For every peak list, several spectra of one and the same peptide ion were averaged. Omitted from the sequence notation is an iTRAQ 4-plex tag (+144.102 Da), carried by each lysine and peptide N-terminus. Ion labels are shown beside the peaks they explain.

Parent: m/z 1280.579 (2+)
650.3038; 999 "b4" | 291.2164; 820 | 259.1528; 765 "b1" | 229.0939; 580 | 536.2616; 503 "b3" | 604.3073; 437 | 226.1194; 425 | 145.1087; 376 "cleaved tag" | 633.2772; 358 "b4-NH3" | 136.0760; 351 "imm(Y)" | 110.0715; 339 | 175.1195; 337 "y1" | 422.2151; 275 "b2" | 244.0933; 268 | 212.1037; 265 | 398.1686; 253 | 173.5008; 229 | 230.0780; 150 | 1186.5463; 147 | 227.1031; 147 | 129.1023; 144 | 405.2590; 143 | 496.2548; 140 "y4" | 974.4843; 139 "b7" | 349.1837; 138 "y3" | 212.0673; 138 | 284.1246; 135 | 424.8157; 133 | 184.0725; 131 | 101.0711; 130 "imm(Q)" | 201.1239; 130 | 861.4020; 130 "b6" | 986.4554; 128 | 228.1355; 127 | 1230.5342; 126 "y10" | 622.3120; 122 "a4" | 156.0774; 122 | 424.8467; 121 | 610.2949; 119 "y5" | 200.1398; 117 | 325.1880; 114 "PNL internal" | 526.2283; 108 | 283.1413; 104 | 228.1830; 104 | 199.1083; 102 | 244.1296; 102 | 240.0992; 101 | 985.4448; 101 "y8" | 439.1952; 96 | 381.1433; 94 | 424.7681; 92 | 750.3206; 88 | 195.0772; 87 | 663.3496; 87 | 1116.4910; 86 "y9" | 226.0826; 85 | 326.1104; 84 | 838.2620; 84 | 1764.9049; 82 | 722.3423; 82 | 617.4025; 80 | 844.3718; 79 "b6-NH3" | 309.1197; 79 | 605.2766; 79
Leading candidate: NYNNPNLNNQNMNNFNFSSR, 0.99
Modified residues: only the fixed ones
Formula: C104[13C]3H158N35[15N]O36S
Calculated mass: 2559.1431 Da
Bonds covered: 13 of 19
Order taken from the database: P5-N6, N8-Q10, N13-F15

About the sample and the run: Biological source: Plasmodium falciparum. Fragmentation: HCD.